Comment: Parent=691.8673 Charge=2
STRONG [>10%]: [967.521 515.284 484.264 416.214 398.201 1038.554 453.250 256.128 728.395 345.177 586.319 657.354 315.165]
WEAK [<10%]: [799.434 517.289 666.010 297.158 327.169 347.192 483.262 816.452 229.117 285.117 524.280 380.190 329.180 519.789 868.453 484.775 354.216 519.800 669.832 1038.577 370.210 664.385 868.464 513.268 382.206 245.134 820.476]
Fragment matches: 256.128 is b3-18; 327.169 is b4-18; 329.180 is y3-18; 345.177 is b4; 347.192 is y3; 382.206 is internal PAAAA; 398.201 is b5-18; 416.214 is b5; 484.264 is y11(2+); 513.268 is b6; 515.284 is y5; 519.789 is y12(2+); 586.319 is y6; 657.354 is y7; 728.395 is y8; 799.434 is y9; 868.453 is b11; 967.521 is y11; 1038.554 is y12
Suggested sequence: ATTAAPAAAAAPAKAE
Confidence in the match: 99%
Modified residues: none
Elemental formula: C59H99N17O21
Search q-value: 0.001
Source protein: Large ribosomal subunit protein uL10 (Rplp0, P14869)
Precursor neutral mass: 1381.720 Da

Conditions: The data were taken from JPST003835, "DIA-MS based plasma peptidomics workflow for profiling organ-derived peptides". Sample origin: Mus musculus. Prep note: protease digestion skipped. Measured on timsTOF HT.